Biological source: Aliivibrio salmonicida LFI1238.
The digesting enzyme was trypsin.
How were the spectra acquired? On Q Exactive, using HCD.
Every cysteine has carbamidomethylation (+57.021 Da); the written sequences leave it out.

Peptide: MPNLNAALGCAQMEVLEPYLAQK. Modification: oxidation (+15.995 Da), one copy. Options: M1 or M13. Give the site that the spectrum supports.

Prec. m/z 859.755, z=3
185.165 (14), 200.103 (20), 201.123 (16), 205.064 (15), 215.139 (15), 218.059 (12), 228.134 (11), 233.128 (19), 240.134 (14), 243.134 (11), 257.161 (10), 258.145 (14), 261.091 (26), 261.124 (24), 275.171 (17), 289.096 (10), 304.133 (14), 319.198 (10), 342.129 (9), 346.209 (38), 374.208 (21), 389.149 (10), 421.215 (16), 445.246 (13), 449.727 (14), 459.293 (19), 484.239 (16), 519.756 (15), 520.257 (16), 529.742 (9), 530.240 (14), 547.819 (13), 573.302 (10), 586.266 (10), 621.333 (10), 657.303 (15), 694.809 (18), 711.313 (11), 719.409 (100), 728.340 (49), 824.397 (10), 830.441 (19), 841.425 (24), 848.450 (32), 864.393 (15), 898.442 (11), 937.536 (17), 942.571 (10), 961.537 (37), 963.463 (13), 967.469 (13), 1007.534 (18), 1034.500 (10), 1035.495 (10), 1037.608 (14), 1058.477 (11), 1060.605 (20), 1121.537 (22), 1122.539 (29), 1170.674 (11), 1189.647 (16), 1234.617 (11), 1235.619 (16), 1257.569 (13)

Evidence: b6 at 657.303, b7 at 728.340 and b8 at 841.425. Fits M1. Does not fit M13. The site is M1, and the peptide is written M(+15.99)PNLNAALGCAQMEVLEPYLAQK.

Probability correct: 0.99
Fragment annotation: {"719.409": "y6", "728.340": "b7", "346.209": "y3", "961.537": "y8", "848.450": "y7", "261.091": "int ME", "261.124": "int PY", "841.425": "b8", "374.208": "int PYL", "200.103": "int AQ", "1060.605": "y9", "830.441": "y7-H2O", "459.293": "y4", "233.128": "int PY-CO", "275.171": "y2", "1189.647": "y10", "657.303": "b6", "215.139": "int LE-CO", "258.145": "y2-NH3", "1257.569": "b12", "445.246": "int PYLA", "218.059": "int GC", "1058.477": "b10", "228.134": "int NL", "898.442": "b9", "711.313": "b7-NH3", "243.134": "int LE", "289.096": "int GCA", "573.302": "int PYLAQ", "257.161": "y2-H2O", "824.397": "b8-NH3", "586.266": "b5", "389.149": "int QME"}